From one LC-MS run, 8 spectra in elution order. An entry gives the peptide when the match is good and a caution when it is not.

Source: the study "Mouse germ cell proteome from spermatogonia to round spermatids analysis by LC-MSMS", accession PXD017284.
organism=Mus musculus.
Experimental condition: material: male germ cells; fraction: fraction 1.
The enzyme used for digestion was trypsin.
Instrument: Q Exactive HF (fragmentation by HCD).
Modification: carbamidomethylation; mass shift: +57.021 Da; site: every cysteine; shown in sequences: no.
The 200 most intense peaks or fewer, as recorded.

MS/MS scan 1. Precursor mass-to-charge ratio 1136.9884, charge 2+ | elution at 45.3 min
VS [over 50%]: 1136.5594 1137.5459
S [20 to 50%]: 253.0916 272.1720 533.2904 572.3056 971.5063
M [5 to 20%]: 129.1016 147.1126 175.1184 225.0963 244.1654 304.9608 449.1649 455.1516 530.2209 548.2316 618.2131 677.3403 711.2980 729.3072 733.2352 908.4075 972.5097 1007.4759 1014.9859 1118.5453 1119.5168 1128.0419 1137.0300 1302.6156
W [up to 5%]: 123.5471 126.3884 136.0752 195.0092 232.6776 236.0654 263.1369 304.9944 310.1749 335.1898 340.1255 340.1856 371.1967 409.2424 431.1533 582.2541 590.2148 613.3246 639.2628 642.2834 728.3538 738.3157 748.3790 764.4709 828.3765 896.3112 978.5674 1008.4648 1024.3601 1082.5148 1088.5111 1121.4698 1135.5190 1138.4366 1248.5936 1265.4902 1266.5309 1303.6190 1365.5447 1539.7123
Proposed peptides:
1. DHSDYDYQLQVCAGSPTTSK selected as M+1, 98%
Source protein: Mast cell protease 2 (Mcpt2, P15119)
Annotation: 129.1016 = y1-18; 136.0752 = imm Y; 147.1126 = y1; 225.0963 = a2; 253.0916 = b2; 335.1898 = y3; 340.1255 = b3; 455.1516 = b4; 533.2904 = y5; 590.2148 = a5; 618.2131 = b5; 677.3403 = y7; 733.2352 = b6; 748.3790 = y8; 896.3112 = b7; 908.4075 = y9; 1007.4759 = y10; 1024.3601 = b8; 1265.4902 = b10

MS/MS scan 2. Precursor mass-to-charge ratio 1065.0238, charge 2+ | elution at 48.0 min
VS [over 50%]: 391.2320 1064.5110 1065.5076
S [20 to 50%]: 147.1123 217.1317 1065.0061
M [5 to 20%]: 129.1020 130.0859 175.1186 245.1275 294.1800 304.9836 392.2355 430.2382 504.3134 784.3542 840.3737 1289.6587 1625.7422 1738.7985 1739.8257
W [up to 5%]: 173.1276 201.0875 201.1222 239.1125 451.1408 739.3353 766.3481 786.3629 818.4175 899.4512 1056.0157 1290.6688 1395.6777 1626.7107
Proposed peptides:
1. SLQN(deam)GTHTPTQSTEAAIPFK, 90%
Precursor mass error: -5.0 ppm | Source protein: Poly(A) RNA polymerase, mitochondrial (Mtpap, Q9D0D3)
Annotation: 129.1020 = y1-18; 130.0859 = y1-17; 147.1123 = y1; 173.1276 = a2; 201.0875 = int EA; 201.1222 = b2; 217.1317 = int PF-28; 239.1125 = int TH; 245.1275 = int PF; 294.1800 = y2; 391.2320 = y3; 392.2355 = y3 M+1; 504.3134 = y4; 739.3353 = b7; 840.3737 = b8; 1056.0157 = p-18^2+; 1289.6587 = y12; 1290.6688 = y12 M+1; 1625.7422 = b16; 1738.7985 = b17

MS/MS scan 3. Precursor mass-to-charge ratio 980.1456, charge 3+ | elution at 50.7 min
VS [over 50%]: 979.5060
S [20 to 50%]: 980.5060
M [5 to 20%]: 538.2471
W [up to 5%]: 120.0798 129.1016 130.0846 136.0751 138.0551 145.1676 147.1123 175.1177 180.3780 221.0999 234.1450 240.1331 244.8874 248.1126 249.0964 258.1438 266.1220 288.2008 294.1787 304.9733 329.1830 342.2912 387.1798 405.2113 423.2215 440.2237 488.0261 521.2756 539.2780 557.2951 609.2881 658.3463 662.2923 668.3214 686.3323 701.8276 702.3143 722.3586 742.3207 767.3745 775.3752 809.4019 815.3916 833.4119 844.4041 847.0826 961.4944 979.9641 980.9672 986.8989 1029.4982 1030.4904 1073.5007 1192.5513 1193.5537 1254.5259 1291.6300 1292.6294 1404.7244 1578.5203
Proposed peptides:
1. QHLN(deam)GQISPNSENLLVYANKEESHSK selected as M+1, 85%
Source protein: Probable RNA-binding protein 46 (Rbm46, P86049)
Annotation: 129.1016 = y1-18; 130.0846 = y1-17; 136.0751 = imm Y; 147.1123 = y1; 234.1450 = y2; 248.1126 = b2-18; 249.0964 = b2-17; 266.1220 = b2; 329.1830 = int QIS; 440.2237 = b8^2+; 662.2923 = b6-17; 701.8276 = b13-18^2+; 702.3143 = b13-17^2+; 767.3745 = b14^2+; 775.3752 = b7-17; 815.3916 = b15-17^2+; 844.4041 = y7; 1029.4982 = y9; 1073.5007 = b10-17; 1192.5513 = y10; 1193.5537 = y10 M+1; 1291.6300 = y11; 1292.6294 = y11 M+1; 1404.7244 = y12

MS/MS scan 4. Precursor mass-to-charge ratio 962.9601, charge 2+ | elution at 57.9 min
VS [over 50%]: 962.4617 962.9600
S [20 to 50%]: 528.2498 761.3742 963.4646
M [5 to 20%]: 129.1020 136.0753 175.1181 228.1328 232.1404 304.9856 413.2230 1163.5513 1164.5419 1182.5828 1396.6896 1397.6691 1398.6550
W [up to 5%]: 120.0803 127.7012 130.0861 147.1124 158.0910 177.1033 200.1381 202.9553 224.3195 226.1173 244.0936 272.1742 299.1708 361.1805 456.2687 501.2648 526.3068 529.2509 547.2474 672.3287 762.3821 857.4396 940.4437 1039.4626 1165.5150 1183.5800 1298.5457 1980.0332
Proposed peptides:
1. AANRDPLFYDTLGEEGR selected as M+1, 99%
Source protein: MAX gene-associated protein (Mga, A2AWL7)
Annotation: 120.0803 = imm F; 136.0753 = imm Y; 158.0910 = y1-17; 175.1181 = y1; 232.1404 = y2; 361.1805 = y3; 413.2230 = b4; 528.2498 = b5; 529.2509 = b5 M+1; 547.2474 = y5; 761.3742 = y7; 762.3821 = y7 M+1; 962.4617 = p^2+; 962.9600 = p^2+ M+1; 963.4646 = p^2+ M+2; 1039.4626 = y9; 1163.5513 = b10

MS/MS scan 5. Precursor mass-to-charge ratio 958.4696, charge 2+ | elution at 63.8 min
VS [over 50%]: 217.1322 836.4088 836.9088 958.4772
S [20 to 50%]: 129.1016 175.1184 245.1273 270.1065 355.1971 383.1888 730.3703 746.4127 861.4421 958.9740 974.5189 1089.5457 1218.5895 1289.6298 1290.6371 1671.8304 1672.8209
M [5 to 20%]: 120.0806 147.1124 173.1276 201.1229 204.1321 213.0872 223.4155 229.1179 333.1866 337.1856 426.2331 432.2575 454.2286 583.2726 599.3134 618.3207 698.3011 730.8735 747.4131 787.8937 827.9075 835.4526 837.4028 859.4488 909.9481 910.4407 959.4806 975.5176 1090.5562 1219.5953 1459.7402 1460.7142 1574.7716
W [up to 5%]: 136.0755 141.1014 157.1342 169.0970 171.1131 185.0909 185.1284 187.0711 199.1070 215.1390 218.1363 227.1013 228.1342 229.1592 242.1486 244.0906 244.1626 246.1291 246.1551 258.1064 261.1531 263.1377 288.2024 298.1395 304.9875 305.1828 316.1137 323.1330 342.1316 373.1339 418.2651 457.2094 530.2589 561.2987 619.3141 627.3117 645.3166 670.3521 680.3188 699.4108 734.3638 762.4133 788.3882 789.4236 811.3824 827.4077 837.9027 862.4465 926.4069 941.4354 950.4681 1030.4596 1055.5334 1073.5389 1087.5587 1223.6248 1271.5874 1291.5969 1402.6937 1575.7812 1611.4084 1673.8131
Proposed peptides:
1. PFPDGLAEDIDKGEVSAR, 99%
Precursor mass error: -4.0 ppm | Source protein: Elongation factor 2 (Eef2, P58252)
Annotation: 120.0806 = imm F; 157.1342 = int LA-28; 171.1131 = int GL; 175.1184 = y1; 185.0909 = int PD-28; 185.1284 = int LA; 187.0711 = int GE; 201.1229 = int DI-28; 213.0872 = int PD; 217.1322 = a2; 218.1363 = a2 M+1; 229.1179 = int DI; 242.1486 = int GLA; 245.1273 = b2; 246.1291 = b2 M+1; 246.1551 = y2; 270.1065 = int PDG; 316.1137 = int AED; 333.1866 = y3; 383.1888 = int PDGL; 432.2575 = y4; 454.2286 = int PDGLA; 457.2094 = b4; 561.2987 = y5; 583.2726 = int PDGLAE; 599.3134 = a6; 618.3207 = y6; 627.3117 = b6; 645.3166 = y12^2+; 730.3703 = y14^2+; 730.8735 = y14^2+ M+1; 746.4127 = y7; 747.4131 = y7 M+1; 787.8937 = y15^2+; 788.3882 = y15^2+ M+1; 827.4077 = y16-18^2+; 827.9075 = y16-17^2+; 836.4088 = y16^2+; 836.9088 = y16^2+ M+1; 837.4028 = y16^2+ M+2; 837.9027 = y16^2+ M+3; 861.4421 = y8; 862.4465 = y8 M+1; 909.9481 = y17^2+; 974.5189 = y9; 975.5176 = y9 M+1; 1089.5457 = y10; 1090.5562 = y10 M+1; 1218.5895 = y11; 1219.5953 = y11 M+1; 1289.6298 = y12; 1290.6371 = y12 M+1; 1402.6937 = y13; 1459.7402 = y14; 1574.7716 = y15; 1575.7812 = y15 M+1; 1671.8304 = y16; 1672.8209 = y16 M+1; 1673.8131 = y16 M+2

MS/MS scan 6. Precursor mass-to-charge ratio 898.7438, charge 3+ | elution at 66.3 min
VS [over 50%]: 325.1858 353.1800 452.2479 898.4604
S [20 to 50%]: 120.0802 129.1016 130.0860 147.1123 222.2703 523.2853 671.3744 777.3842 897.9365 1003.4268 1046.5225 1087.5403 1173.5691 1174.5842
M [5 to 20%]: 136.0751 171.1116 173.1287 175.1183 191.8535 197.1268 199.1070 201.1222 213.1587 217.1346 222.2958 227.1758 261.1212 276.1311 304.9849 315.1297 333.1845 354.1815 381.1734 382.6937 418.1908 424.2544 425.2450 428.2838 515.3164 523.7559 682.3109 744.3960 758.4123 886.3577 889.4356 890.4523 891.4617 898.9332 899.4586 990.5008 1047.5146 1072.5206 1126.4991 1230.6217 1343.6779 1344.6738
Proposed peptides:
1. GPPEGSETM(ox)PYIDESPTMSPQLSAR selected as M+1, 75%
2. GPPEGSETMP(ox)YIDESPTMSPQLSAR selected as M+1, 15%
Source protein: Active breakpoint cluster region-related protein (Abr, Q5SSL4)
Annotation (first sequence): 136.0751 = imm Y; 175.1183 = y1; 333.1845 = y3; 353.1800 = a4; 354.1815 = a4 M+1; 381.1734 = b4; 671.3744 = y6; 758.4123 = y7; 889.4356 = y8; 990.5008 = y9; 1087.5403 = y10; 1174.5842 = y11

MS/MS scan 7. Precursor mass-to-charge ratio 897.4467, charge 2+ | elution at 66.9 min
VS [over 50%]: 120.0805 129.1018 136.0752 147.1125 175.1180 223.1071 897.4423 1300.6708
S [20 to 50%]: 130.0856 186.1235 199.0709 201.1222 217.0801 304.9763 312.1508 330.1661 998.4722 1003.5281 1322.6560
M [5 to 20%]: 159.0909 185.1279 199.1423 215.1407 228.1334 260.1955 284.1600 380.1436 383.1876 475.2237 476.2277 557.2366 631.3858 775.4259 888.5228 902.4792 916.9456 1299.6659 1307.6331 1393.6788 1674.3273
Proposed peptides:
1. ESLAAGDFN(deam)LGSNVSLAK, 98%
Precursor mass error: -3.0 ppm | Source protein: Serine/threonine-protein kinase 31 (Stk31, Q99MW1)
Annotation: 120.0805 = imm F; 129.1018 = y1-18; 130.0856 = y1-17; 147.1125 = y1; 185.1279 = int LA; 199.0709 = b2-18; 201.1222 = y2-17; 217.0801 = b2; 312.1508 = b3-18; 330.1661 = b3; 383.1876 = b4-18; 631.3858 = y6; 775.4259 = y8; 888.5228 = y9; 897.4423 = p^2+; 1003.5281 = y10; 1322.6560 = y13; 1393.6788 = y14

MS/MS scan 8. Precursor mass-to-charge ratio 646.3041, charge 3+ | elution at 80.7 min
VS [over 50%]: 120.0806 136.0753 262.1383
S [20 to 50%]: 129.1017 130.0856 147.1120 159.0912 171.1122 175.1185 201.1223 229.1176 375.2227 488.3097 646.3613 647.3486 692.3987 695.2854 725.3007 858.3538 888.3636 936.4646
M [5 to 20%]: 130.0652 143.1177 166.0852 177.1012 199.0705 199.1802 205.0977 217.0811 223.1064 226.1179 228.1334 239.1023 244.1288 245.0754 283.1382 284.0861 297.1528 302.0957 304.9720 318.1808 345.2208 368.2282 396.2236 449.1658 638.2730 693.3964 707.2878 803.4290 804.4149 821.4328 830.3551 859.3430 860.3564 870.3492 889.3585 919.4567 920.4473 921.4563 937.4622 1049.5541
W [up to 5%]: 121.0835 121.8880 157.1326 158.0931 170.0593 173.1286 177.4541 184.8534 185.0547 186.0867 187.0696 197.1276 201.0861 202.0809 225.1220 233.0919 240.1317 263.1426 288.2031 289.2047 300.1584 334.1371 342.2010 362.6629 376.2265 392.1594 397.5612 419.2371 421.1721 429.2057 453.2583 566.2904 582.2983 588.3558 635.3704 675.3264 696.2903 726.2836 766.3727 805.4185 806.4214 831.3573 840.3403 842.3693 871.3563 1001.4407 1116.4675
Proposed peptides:
1. LGGSLADSYLDEGFLLDK + an aluminium ion in place of three protons (+23.958 Da) (site open), 90%
Source protein: T-complex protein 1 subunit beta (Cct2, P80314)
Annotation: 120.0806 = imm F; 121.0835 = imm F M+1; 129.1017 = y1-18; 130.0856 = y1-17; 136.0753 = imm Y; 143.1177 = a2; 147.1120 = y1; 171.1122 = b2; 173.1286 = int SL-28; 177.1012 = int GF-28; 187.0696 = int EG; 201.1223 = int SL; 202.0809 = int GGS; 205.0977 = int GF; 217.0811 = int DE-28; 228.1334 = b3; 229.1176 = int LD; 244.1288 = y2-18; 245.0754 = int DE; 262.1383 = y2; 263.1426 = y2 M+1; 284.0861 = int DEG-18; 297.1528 = b4-18; 302.0957 = int DEG; 318.1808 = int GFL; 334.1371 = int EGF; 342.2010 = int LLD; 375.2227 = y3; 376.2265 = y3 M+1; 449.1658 = int DEGF; 488.3097 = y4; 635.3704 = y5; 638.2730 = b7; 692.3987 = y6; 693.3964 = y6 M+1; 707.2878 = b8-18; 725.3007 = b8; 803.4290 = y7-18; 804.4149 = y7-17; 805.4185 = y7-17 M+1; 806.4214 = y7-17 M+2; 821.4328 = y7; 870.3492 = b9-18; 871.3563 = b9-18 M+1; 888.3636 = b9; 936.4646 = y8; 937.4622 = y8 M+1; 1001.4407 = b10; 1049.5541 = y9; 1116.4675 = b11